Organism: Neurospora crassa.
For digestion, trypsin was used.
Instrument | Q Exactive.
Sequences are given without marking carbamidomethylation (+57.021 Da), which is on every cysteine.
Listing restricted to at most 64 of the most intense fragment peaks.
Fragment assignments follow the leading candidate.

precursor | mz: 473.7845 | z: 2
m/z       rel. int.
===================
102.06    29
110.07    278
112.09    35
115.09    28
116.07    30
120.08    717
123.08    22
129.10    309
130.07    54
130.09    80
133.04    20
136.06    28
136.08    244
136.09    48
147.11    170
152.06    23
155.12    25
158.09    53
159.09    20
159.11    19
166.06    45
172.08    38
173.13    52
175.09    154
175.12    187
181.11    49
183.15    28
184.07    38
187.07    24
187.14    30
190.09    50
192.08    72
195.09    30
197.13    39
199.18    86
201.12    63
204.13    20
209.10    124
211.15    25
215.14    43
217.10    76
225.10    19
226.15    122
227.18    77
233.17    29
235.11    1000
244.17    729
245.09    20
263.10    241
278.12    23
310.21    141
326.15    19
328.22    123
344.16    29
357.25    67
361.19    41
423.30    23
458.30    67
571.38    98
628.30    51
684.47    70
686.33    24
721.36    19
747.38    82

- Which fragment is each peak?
  147.11 y(1)
244.17 y(2)
357.25 y(3)
458.30 y(4)
571.38 y(5)
684.47 y(6)
263.10 b(2)
129.10 y(1)-H2O
130.09 y(1)-NH3
226.15 y(2)-H2O
245.09 b(2)-H2O
235.11 a(2)
183.15 internal LP-CO
187.14 internal LT-CO
197.13 internal LT-H2O
199.18 internal LL-CO
211.15 internal LP
215.14 internal LT
227.18 internal LL
310.21 internal LLT-H2O
328.22 internal LLT
120.08 immonium F

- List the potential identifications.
  1. DFLLTLPK	near certain, 99%